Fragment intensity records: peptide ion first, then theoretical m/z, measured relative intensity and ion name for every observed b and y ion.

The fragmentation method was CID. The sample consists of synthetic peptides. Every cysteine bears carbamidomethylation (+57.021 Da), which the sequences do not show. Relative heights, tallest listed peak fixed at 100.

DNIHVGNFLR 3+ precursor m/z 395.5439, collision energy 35
1) mz 144.61 intensity 1 annotation y2++
2) mz 175.12 intensity 11 annotation y1
3) mz 218.14 intensity 12 annotation y3++
4) mz 230.08 intensity 27 annotation b2
5) mz 275.16 intensity 8 annotation y4++
6) mz 288.20 intensity 41 annotation y2
7) mz 290.15 intensity 2 annotation b5++
8) mz 303.67 intensity 3 annotation y5++
9) mz 318.66 intensity 2 annotation b6++
10) mz 343.16 intensity 6 annotation b3
11) mz 353.21 intensity 18 annotation y6++
12) mz 375.68 intensity 18 annotation b7++
13) mz 421.74 intensity 50 annotation y7++
14) mz 435.27 intensity 33 annotation y3
15) mz 449.21 intensity 4 annotation b8++
16) mz 478.28 intensity 100 annotation y8++
17) mz 480.22 intensity 13 annotation b4
18) mz 505.76 intensity 2 annotation b9++
19) mz 549.31 intensity 7 annotation y4
20) mz 579.29 intensity 2 annotation b5
21) mz 606.34 intensity 6 annotation y5
22) mz 636.31 intensity 2 annotation b6
23) mz 705.40 intensity 3 annotation y6
24) mz 750.35 intensity 2 annotation b7
25) mz 842.46 intensity 1 annotation y7
26) mz 897.42 intensity 1 annotation b8

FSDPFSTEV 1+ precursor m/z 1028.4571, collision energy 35
1) mz 348.18 intensity 1 annotation y3
2) mz 350.13 intensity 1 annotation b3
3) mz 435.21 intensity 1 annotation y4
4) mz 447.19 intensity 3 annotation b4
5) mz 582.28 intensity 1 annotation y5
6) mz 594.26 intensity 18 annotation b5
7) mz 679.33 intensity 48 annotation y6
8) mz 681.29 intensity 15 annotation b6
9) mz 782.34 intensity 50 annotation b7
10) mz 794.36 intensity 11 annotation y7
11) mz 881.39 intensity 1 annotation y8
12) mz 911.38 intensity 100 annotation b8

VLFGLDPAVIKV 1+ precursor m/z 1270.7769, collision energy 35
1) mz 359.27 intensity 1 annotation y3
2) mz 417.25 intensity 1 annotation b4
3) mz 458.33 intensity 1 annotation y4
4) mz 529.37 intensity 1 annotation y5
5) mz 530.33 intensity 2 annotation b5
6) mz 626.42 intensity 100 annotation y6
7) mz 645.36 intensity 7 annotation b6
8) mz 741.45 intensity 4 annotation y7
9) mz 742.41 intensity 3 annotation b7
10) mz 813.45 intensity 16 annotation b8
11) mz 854.53 intensity 1 annotation y8
12) mz 911.56 intensity 6 annotation y9
13) mz 912.52 intensity 44 annotation b9
14) mz 1025.60 intensity 47 annotation b10
15) mz 1058.62 intensity 9 annotation y10
16) mz 1153.70 intensity 16 annotation b11
17) mz 1171.71 intensity 10 annotation y11

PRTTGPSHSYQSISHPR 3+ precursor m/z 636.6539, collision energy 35
1) mz 205.12 intensity 1 annotation y3++
2) mz 254.16 intensity 9 annotation b2
3) mz 257.14 intensity 2 annotation b5++
4) mz 272.17 intensity 32 annotation y2
5) mz 305.18 intensity 1 annotation y5++
6) mz 348.69 intensity 7 annotation y6++
7) mz 349.19 intensity 2 annotation b7++
8) mz 355.21 intensity 3 annotation b3
9) mz 409.23 intensity 28 annotation y3
10) mz 417.71 intensity 48 annotation b8++
11) mz 456.26 intensity 4 annotation b4
12) mz 461.23 intensity 89 annotation b9++
13) mz 494.25 intensity 12 annotation y8++
14) mz 496.26 intensity 65 annotation y4
15) mz 513.28 intensity 17 annotation b5
16) mz 537.77 intensity 38 annotation y9++
17) mz 542.76 intensity 54 annotation b10++
18) mz 606.79 intensity 98 annotation b11++
19) mz 609.35 intensity 100 annotation y5
20) mz 610.33 intensity 35 annotation b6
21) mz 650.31 intensity 34 annotation b12++
22) mz 696.38 intensity 100 annotation y6
23) mz 697.36 intensity 74 annotation b7
24) mz 698.34 intensity 41 annotation y12++
25) mz 706.85 intensity 42 annotation b13++
26) mz 726.85 intensity 11 annotation y13++
27) mz 750.37 intensity 35 annotation b14++
28) mz 818.89 intensity 75 annotation b15++
29) mz 824.44 intensity 82 annotation y7
30) mz 827.90 intensity 13 annotation y15++
31) mz 834.42 intensity 75 annotation b8
32) mz 867.42 intensity 19 annotation b16++
33) mz 921.45 intensity 6 annotation b9
34) mz 987.50 intensity 69 annotation y8
35) mz 1074.53 intensity 55 annotation y9
36) mz 1084.52 intensity 7 annotation b10
37) mz 1212.58 intensity 2 annotation b11
38) mz 1299.61 intensity 1 annotation b12
39) mz 1412.69 intensity 1 annotation b13
40) mz 1499.72 intensity 1 annotation b14

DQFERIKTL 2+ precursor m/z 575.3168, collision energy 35
1) mz 233.15 intensity 23 annotation y2
2) mz 244.09 intensity 17 annotation b2
3) mz 361.24 intensity 9 annotation y3
4) mz 380.24 intensity 1 annotation y6++
5) mz 391.16 intensity 5 annotation b3
6) mz 395.20 intensity 1 annotation b6++
7) mz 453.77 intensity 11 annotation y7++
8) mz 459.25 intensity 13 annotation b7++
9) mz 474.33 intensity 4 annotation y4
10) mz 509.77 intensity 100 annotation b8++
11) mz 517.80 intensity 47 annotation y8++
12) mz 520.20 intensity 3 annotation b4
13) mz 630.43 intensity 14 annotation y5
14) mz 676.30 intensity 11 annotation b5
15) mz 759.47 intensity 15 annotation y6
16) mz 789.39 intensity 27 annotation b6
17) mz 906.54 intensity 30 annotation y7
18) mz 917.48 intensity 79 annotation b7
19) mz 1018.53 intensity 1 annotation b8

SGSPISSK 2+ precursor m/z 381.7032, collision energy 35
1) mz 145.06 intensity 18 annotation b2
2) mz 147.11 intensity 2 annotation y1
3) mz 232.09 intensity 48 annotation b3
4) mz 234.14 intensity 2 annotation y2
5) mz 266.16 intensity 11 annotation y5++
6) mz 309.68 intensity 28 annotation y6++
7) mz 321.18 intensity 12 annotation y3
8) mz 329.15 intensity 1 annotation b4
9) mz 338.19 intensity 2 annotation y7++
10) mz 434.26 intensity 4 annotation y4
11) mz 442.23 intensity 6 annotation b5
12) mz 529.26 intensity 5 annotation b6
13) mz 531.31 intensity 100 annotation y5
14) mz 616.29 intensity 1 annotation b7
15) mz 618.35 intensity 37 annotation y6
16) mz 675.37 intensity 5 annotation y7

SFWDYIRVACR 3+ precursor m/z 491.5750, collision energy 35
1) mz 175.12 intensity 1 annotation y1
2) mz 203.60 intensity 1 annotation y3++
3) mz 235.11 intensity 8 annotation b2
4) mz 253.13 intensity 1 annotation y4++
5) mz 331.18 intensity 1 annotation y5++
6) mz 335.15 intensity 1 annotation y2
7) mz 387.72 intensity 1 annotation y6++
8) mz 406.19 intensity 1 annotation y3
9) mz 421.19 intensity 1 annotation b3
10) mz 469.26 intensity 2 annotation y7++
11) mz 484.73 intensity 1 annotation b7++
12) mz 505.26 intensity 1 annotation y4
13) mz 526.77 intensity 7 annotation y8++
14) mz 534.27 intensity 1 annotation b8++
15) mz 536.21 intensity 1 annotation b4
16) mz 569.79 intensity 1 annotation b9++
17) mz 619.81 intensity 100 annotation y9++
18) mz 649.80 intensity 1 annotation b10++
19) mz 661.36 intensity 1 annotation y5
20) mz 693.34 intensity 1 annotation y10++
21) mz 699.28 intensity 1 annotation b5
22) mz 812.36 intensity 1 annotation b6
23) mz 968.46 intensity 1 annotation b7
24) mz 1067.53 intensity 1 annotation b8

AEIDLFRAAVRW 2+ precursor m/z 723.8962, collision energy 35
1) mz 205.10 intensity 1 annotation y1
2) mz 314.17 intensity 1 annotation b3
3) mz 361.20 intensity 3 annotation y2
4) mz 379.72 intensity 1 annotation y6++
5) mz 423.23 intensity 1 annotation b7++
6) mz 429.20 intensity 4 annotation b4
7) mz 453.26 intensity 3 annotation y7++
8) mz 460.27 intensity 3 annotation y3
9) mz 494.27 intensity 1 annotation b9++
10) mz 509.80 intensity 100 annotation y8++
11) mz 531.30 intensity 26 annotation y4
12) mz 542.28 intensity 2 annotation b5
13) mz 543.80 intensity 1 annotation b10++
14) mz 567.31 intensity 5 annotation y9++
15) mz 602.34 intensity 15 annotation y5
16) mz 621.85 intensity 40 annotation b11++
17) mz 623.86 intensity 87 annotation y10++
18) mz 688.38 intensity 2 annotation y11++
19) mz 689.35 intensity 2 annotation b6
20) mz 758.44 intensity 1 annotation y6
21) mz 845.45 intensity 7 annotation b7
22) mz 905.51 intensity 1 annotation y7
23) mz 916.49 intensity 3 annotation b8
24) mz 987.53 intensity 5 annotation b9
25) mz 1018.59 intensity 1 annotation y8
26) mz 1086.59 intensity 13 annotation b10
27) mz 1133.62 intensity 1 annotation y9
28) mz 1242.70 intensity 2 annotation b11
29) mz 1246.71 intensity 1 annotation y10

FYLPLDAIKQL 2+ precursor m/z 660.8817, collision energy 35
1) mz 260.16 intensity 5 annotation y2
2) mz 286.69 intensity 1 annotation y5++
3) mz 311.14 intensity 51 annotation b2
4) mz 344.21 intensity 11 annotation y6++
5) mz 388.26 intensity 36 annotation y3
6) mz 424.22 intensity 32 annotation b3
7) mz 449.27 intensity 16 annotation y8++
8) mz 501.34 intensity 28 annotation y4
9) mz 505.82 intensity 47 annotation y9++
10) mz 521.28 intensity 5 annotation b4
11) mz 531.31 intensity 18 annotation b9++
12) mz 572.38 intensity 13 annotation y5
13) mz 587.35 intensity 20 annotation y10++
14) mz 595.33 intensity 90 annotation b10++
15) mz 634.36 intensity 22 annotation b5
16) mz 687.40 intensity 16 annotation y6
17) mz 749.39 intensity 2 annotation b6
18) mz 800.49 intensity 7 annotation y7
19) mz 820.42 intensity 5 annotation b7
20) mz 897.54 intensity 100 annotation y8
21) mz 933.51 intensity 32 annotation b8
22) mz 1010.62 intensity 25 annotation y9
23) mz 1061.60 intensity 19 annotation b9
24) mz 1173.69 intensity 6 annotation y10
25) mz 1189.66 intensity 2 annotation b10

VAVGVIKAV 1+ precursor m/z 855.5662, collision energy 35
1) mz 270.18 intensity 2 annotation b3
2) mz 317.22 intensity 8 annotation y3
3) mz 327.20 intensity 14 annotation b4
4) mz 426.27 intensity 20 annotation b5
5) mz 430.30 intensity 9 annotation y4
6) mz 529.37 intensity 1 annotation y5
7) mz 539.36 intensity 34 annotation b6
8) mz 586.39 intensity 7 annotation y6
9) mz 667.45 intensity 16 annotation b7
10) mz 685.46 intensity 8 annotation y7
11) mz 738.49 intensity 100 annotation b8
12) mz 756.50 intensity 4 annotation y8

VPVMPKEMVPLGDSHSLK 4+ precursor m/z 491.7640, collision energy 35
1) mz 147.11 intensity 1 annotation y1
2) mz 162.10 intensity 1 annotation y4+++
3) mz 174.12 intensity 1 annotation y3++
4) mz 197.13 intensity 4 annotation b2
5) mz 229.45 intensity 1 annotation y6+++
6) mz 242.65 intensity 1 annotation y4++
7) mz 248.46 intensity 1 annotation y7+++
8) mz 260.20 intensity 1 annotation y2
9) mz 286.16 intensity 11 annotation y8+++
10) mz 286.16 intensity 11 annotation y5++
11) mz 296.20 intensity 1 annotation b3
12) mz 318.51 intensity 6 annotation y9+++
13) mz 326.70 intensity 1 annotation b6++
14) mz 343.68 intensity 1 annotation y6++
15) mz 347.23 intensity 1 annotation y3
16) mz 351.53 intensity 1 annotation y10+++
17) mz 372.19 intensity 2 annotation y7++
18) mz 391.22 intensity 1 annotation b7++
19) mz 395.21 intensity 1 annotation y11+++
20) mz 427.24 intensity 3 annotation b4
21) mz 428.73 intensity 1 annotation y8++
22) mz 438.22 intensity 1 annotation y12+++
23) mz 456.74 intensity 7 annotation b8++
24) mz 477.26 intensity 50 annotation y9++
25) mz 480.92 intensity 1 annotation y13+++
26) mz 484.29 intensity 1 annotation y4
27) mz 506.27 intensity 7 annotation b9++
28) mz 513.27 intensity 7 annotation y14+++
29) mz 524.29 intensity 1 annotation b5
30) mz 526.79 intensity 3 annotation y10++
31) mz 539.94 intensity 1 annotation b15+++
32) mz 554.80 intensity 3 annotation b10++
33) mz 556.95 intensity 11 annotation y15+++
34) mz 568.95 intensity 1 annotation b16+++
35) mz 571.32 intensity 1 annotation y5
36) mz 589.98 intensity 39 annotation y16+++
37) mz 592.31 intensity 2 annotation y11++
38) mz 606.65 intensity 1 annotation b17+++
39) mz 611.34 intensity 1 annotation b11++
40) mz 622.33 intensity 100 annotation y17+++
41) mz 639.85 intensity 1 annotation b12++
42) mz 652.39 intensity 3 annotation b6
43) mz 656.83 intensity 2 annotation y12++
44) mz 686.35 intensity 1 annotation y6
45) mz 697.36 intensity 8 annotation b13++
46) mz 720.88 intensity 1 annotation y13++
47) mz 743.37 intensity 9 annotation y7
48) mz 769.41 intensity 10 annotation y14++
49) mz 781.43 intensity 1 annotation b7
50) mz 809.41 intensity 1 annotation b15++
51) mz 834.93 intensity 4 annotation y15++
52) mz 852.93 intensity 1 annotation b16++
53) mz 856.45 intensity 2 annotation y8
54) mz 884.46 intensity 1 annotation y16++
55) mz 912.47 intensity 5 annotation b8
56) mz 953.51 intensity 4 annotation y9
57) mz 1011.54 intensity 2 annotation b9
58) mz 1052.57 intensity 1 annotation y10
59) mz 1221.67 intensity 1 annotation b11
60) mz 1312.66 intensity 1 annotation y12

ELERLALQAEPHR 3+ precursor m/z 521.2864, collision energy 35
1) mz 156.59 intensity 1 annotation y2++
2) mz 175.12 intensity 6 annotation y1
3) mz 205.12 intensity 10 annotation y3++
4) mz 243.13 intensity 2 annotation b2
5) mz 264.64 intensity 1 annotation b4++
6) mz 269.64 intensity 1 annotation y4++
7) mz 305.16 intensity 6 annotation y5++
8) mz 312.18 intensity 7 annotation y2
9) mz 321.18 intensity 1 annotation b5++
10) mz 356.70 intensity 2 annotation b6++
11) mz 369.19 intensity 8 annotation y6++
12) mz 372.18 intensity 1 annotation b3
13) mz 409.23 intensity 100 annotation y3
14) mz 413.25 intensity 6 annotation b7++
15) mz 425.73 intensity 9 annotation y7++
16) mz 461.25 intensity 2 annotation y8++
17) mz 477.27 intensity 18 annotation b8++
18) mz 512.79 intensity 19 annotation b9++
19) mz 528.28 intensity 1 annotation b4
20) mz 538.27 intensity 24 annotation y4
21) mz 577.31 intensity 11 annotation b10++
22) mz 595.84 intensity 3 annotation y10++
23) mz 609.31 intensity 72 annotation y5
24) mz 641.36 intensity 2 annotation b5
25) mz 660.36 intensity 12 annotation y11++
26) mz 694.37 intensity 60 annotation b12++
27) mz 712.40 intensity 11 annotation b6
28) mz 716.90 intensity 1 annotation y12++
29) mz 737.37 intensity 19 annotation y6
30) mz 825.48 intensity 11 annotation b7
31) mz 850.45 intensity 5 annotation y7
32) mz 921.49 intensity 1 annotation y8
33) mz 953.54 intensity 4 annotation b8
34) mz 1024.58 intensity 2 annotation b9
35) mz 1153.62 intensity 2 annotation b10
36) mz 1250.67 intensity 1 annotation b11

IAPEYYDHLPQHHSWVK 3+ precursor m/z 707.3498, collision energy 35
1) mz 246.18 intensity 1 annotation y2
2) mz 260.15 intensity 1 annotation y4++
3) mz 328.68 intensity 1 annotation y5++
4) mz 397.21 intensity 1 annotation y6++
5) mz 411.22 intensity 1 annotation b4
6) mz 432.26 intensity 1 annotation y3
7) mz 461.24 intensity 1 annotation y7++
8) mz 495.22 intensity 1 annotation b8++
9) mz 509.76 intensity 5 annotation y8++
10) mz 519.29 intensity 1 annotation y4
11) mz 551.76 intensity 1 annotation b9++
12) mz 566.31 intensity 2 annotation y9++
13) mz 574.29 intensity 1 annotation b5
14) mz 634.84 intensity 8 annotation y10++
15) mz 656.35 intensity 2 annotation y5
16) mz 664.32 intensity 3 annotation b11++
17) mz 692.35 intensity 3 annotation y11++
18) mz 732.85 intensity 1 annotation b12++
19) mz 737.35 intensity 1 annotation b6
20) mz 773.88 intensity 6 annotation y12++
21) mz 793.41 intensity 2 annotation y6
22) mz 801.38 intensity 1 annotation b13++
23) mz 844.89 intensity 1 annotation b14++
24) mz 852.38 intensity 1 annotation b7
25) mz 855.41 intensity 15 annotation y13++
26) mz 919.93 intensity 3 annotation y14++
27) mz 921.47 intensity 1 annotation y7
28) mz 937.93 intensity 1 annotation b15++
29) mz 968.46 intensity 100 annotation y15++
30) mz 987.47 intensity 5 annotation b16++
31) mz 989.44 intensity 1 annotation b8
32) mz 1003.98 intensity 3 annotation y16++
33) mz 1018.52 intensity 1 annotation y8
34) mz 1102.52 intensity 1 annotation b9
35) mz 1268.66 intensity 1 annotation y10
36) mz 1327.63 intensity 1 annotation b11
37) mz 1383.69 intensity 1 annotation y11

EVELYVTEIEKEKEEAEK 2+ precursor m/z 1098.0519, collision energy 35
1) mz 347.19 intensity 7 annotation y3
2) mz 358.16 intensity 6 annotation b3
3) mz 471.24 intensity 6 annotation b4
4) mz 476.24 intensity 17 annotation y4
5) mz 560.28 intensity 1 annotation y9++
6) mz 605.28 intensity 16 annotation y5
7) mz 634.31 intensity 15 annotation b5
8) mz 667.35 intensity 1 annotation b11++
9) mz 681.34 intensity 1 annotation y11++
10) mz 731.87 intensity 6 annotation y12++
11) mz 731.87 intensity 6 annotation b12++
12) mz 733.37 intensity 33 annotation y6
13) mz 733.38 intensity 33 annotation b6
14) mz 781.40 intensity 7 annotation y13++
15) mz 795.92 intensity 1 annotation b13++
16) mz 834.42 intensity 6 annotation b7
17) mz 860.44 intensity 4 annotation b14++
18) mz 862.42 intensity 38 annotation y7
19) mz 919.48 intensity 39 annotation y15++
20) mz 924.96 intensity 7 annotation b15++
21) mz 960.48 intensity 7 annotation b16++
22) mz 963.47 intensity 13 annotation b8
23) mz 984.00 intensity 27 annotation y16++
24) mz 990.51 intensity 46 annotation y8
25) mz 1025.00 intensity 45 annotation b17++
26) mz 1076.55 intensity 24 annotation b9
27) mz 1119.55 intensity 34 annotation y9
28) mz 1205.59 intensity 7 annotation b10
29) mz 1232.64 intensity 43 annotation y10
30) mz 1333.69 intensity 3 annotation b11
31) mz 1361.68 intensity 28 annotation y11
32) mz 1462.73 intensity 100 annotation y12
33) mz 1462.73 intensity 100 annotation b12
34) mz 1561.80 intensity 41 annotation y13
35) mz 1590.83 intensity 12 annotation b13
36) mz 1719.87 intensity 8 annotation b14
37) mz 1724.86 intensity 17 annotation y14
38) mz 1837.94 intensity 3 annotation y15
39) mz 1848.91 intensity 9 annotation b15
40) mz 1919.95 intensity 5 annotation b16
41) mz 1966.99 intensity 1 annotation y16